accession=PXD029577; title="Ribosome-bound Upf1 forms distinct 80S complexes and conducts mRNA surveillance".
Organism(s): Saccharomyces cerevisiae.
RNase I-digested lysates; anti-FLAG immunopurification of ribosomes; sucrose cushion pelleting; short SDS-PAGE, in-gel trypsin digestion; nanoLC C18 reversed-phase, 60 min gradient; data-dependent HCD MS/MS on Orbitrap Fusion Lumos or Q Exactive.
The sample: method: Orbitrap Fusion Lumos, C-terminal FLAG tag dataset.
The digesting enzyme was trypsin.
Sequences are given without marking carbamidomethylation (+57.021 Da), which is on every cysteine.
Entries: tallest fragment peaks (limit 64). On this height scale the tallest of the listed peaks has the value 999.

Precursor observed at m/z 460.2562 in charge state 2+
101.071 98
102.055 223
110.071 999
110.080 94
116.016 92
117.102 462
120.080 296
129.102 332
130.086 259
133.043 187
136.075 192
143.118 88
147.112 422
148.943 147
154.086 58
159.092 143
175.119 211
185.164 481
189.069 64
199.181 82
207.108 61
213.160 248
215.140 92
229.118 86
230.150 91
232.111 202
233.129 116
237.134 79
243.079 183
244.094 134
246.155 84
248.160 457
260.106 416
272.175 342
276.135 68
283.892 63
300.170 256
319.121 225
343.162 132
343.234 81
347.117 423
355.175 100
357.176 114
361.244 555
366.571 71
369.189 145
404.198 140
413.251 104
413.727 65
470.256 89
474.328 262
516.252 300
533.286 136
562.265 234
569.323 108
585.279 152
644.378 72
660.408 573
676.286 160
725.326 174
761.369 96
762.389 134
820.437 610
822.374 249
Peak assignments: 147.112 is y(1)+ +K, 248.160 is y(2)+ +T, 361.244 is y(3)+ +L, 474.328 is y(4)+ +I, 660.408 is y(5)+ +W, 820.437 is y(6)+ +C, 260.106 is b(2)+ +VC, 129.102 is y(1)-H2O+, 130.086 is y(1)-NH3+, 230.150 is y(2)-H2O+, 343.234 is y(3)-H2O+, 232.111 is a(2)+, 413.251 is int. WIL, 133.043 is Imm-C(cam), 159.092 is Imm-W
Top candidate: VCWILTK
P(correct): 99%
Calculated mass: 918.4997 Da | Precursor error: -2.0 ppm | Explained intensity: 35% | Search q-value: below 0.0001 | Order not fixed by the main ion series: none